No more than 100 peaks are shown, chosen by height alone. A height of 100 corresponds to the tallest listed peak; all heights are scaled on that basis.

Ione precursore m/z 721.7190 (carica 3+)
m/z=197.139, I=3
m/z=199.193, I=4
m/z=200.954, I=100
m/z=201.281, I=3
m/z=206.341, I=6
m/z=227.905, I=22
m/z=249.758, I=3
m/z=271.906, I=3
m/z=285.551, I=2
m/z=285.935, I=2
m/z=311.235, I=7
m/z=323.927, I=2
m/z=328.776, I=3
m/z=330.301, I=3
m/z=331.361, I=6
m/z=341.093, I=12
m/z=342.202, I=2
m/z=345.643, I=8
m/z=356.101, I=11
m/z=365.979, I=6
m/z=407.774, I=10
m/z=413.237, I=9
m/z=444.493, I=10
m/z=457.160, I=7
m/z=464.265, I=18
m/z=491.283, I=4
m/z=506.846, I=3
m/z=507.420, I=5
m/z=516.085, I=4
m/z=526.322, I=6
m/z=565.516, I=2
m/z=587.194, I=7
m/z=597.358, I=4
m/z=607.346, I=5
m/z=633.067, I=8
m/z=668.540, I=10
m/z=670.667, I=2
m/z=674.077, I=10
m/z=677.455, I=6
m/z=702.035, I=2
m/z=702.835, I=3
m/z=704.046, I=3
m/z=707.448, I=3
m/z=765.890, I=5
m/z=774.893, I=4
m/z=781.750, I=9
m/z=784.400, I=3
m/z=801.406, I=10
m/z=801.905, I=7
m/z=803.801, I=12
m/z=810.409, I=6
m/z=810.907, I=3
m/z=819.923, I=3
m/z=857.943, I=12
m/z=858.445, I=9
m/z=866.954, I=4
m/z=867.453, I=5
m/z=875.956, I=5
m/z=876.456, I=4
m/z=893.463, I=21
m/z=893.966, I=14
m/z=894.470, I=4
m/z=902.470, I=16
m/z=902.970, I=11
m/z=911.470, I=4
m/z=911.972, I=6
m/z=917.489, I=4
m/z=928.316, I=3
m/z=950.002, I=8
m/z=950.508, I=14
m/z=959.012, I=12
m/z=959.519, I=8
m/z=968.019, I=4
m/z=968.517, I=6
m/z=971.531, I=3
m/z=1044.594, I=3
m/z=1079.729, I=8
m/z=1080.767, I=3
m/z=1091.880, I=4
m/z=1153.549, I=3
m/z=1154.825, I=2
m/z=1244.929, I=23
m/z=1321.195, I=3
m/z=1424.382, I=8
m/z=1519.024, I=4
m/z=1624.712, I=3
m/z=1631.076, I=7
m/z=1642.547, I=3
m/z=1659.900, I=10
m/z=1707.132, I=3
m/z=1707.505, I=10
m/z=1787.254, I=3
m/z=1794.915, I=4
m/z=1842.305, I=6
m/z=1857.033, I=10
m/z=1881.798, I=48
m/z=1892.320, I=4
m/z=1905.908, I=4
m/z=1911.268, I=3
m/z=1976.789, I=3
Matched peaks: none
Proposed sequence: unknown
Precursor neutral mass: 2162.135 Da

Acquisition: Biological source: Bombyx mori. Proteogenomic reannotation of the silkworm genome using about 9.8 million mass spectra pooled from earlier proteomics analyses of many silkworm tissues (silk glands, gonads, head, brain, endocrine glands, hemolymph, fat body, embryo) of domestic silkworm and posterior silk gland of wild silkworm. Spectra were searched to find new genes, splice variants and corrected gene models. The protein sample was treated with trypsin for digestion. Data were collected on LTQ Orbitrap.